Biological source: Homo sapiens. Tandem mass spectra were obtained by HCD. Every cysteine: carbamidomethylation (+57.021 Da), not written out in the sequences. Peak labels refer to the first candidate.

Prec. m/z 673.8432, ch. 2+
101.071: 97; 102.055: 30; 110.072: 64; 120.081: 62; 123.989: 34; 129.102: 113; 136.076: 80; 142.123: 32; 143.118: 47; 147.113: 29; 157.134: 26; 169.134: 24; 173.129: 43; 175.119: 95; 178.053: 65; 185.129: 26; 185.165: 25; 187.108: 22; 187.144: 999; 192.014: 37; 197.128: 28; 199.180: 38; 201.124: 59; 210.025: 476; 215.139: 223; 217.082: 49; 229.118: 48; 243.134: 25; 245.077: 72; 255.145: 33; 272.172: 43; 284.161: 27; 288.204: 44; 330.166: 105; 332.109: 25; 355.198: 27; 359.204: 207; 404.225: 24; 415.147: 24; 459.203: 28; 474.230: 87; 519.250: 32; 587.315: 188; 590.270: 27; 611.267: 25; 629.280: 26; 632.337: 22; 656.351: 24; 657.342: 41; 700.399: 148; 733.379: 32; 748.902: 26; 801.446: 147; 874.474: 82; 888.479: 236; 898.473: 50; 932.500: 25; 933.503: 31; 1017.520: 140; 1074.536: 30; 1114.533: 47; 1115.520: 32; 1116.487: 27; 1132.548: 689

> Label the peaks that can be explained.
imm. E 102.055
y1 175.119
a2 187.144
b2-18 197.128
int(IN(+0.98)-28) 201.124
b2 215.139
int(ES) 217.082
int(IN(+0.98)) 229.118
int(N(+0.98)E) 245.077
y2-17 255.145
y2 272.172
b3 330.166
int(N(+0.98)ES) 332.109
y3 359.204
b4 459.203
y4 474.230
y5 587.315
b6-18 629.280
y6 700.399
y7 801.446
y8 888.479
y9 1017.520
y10-18 1114.533
y10-17 1115.520
y10 1132.548

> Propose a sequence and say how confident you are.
{"TIN(+0.98)ESTIIDSPR": "confident, 99%"}

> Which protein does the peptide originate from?
Beta-hexosaminidase subunit beta (HEXB, P07686), residues 188 to 199.

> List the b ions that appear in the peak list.
b2, b3 and b4.

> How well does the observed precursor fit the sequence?
Compared with the calculated m/z (673.8435), the error amounts to -0.5 ppm.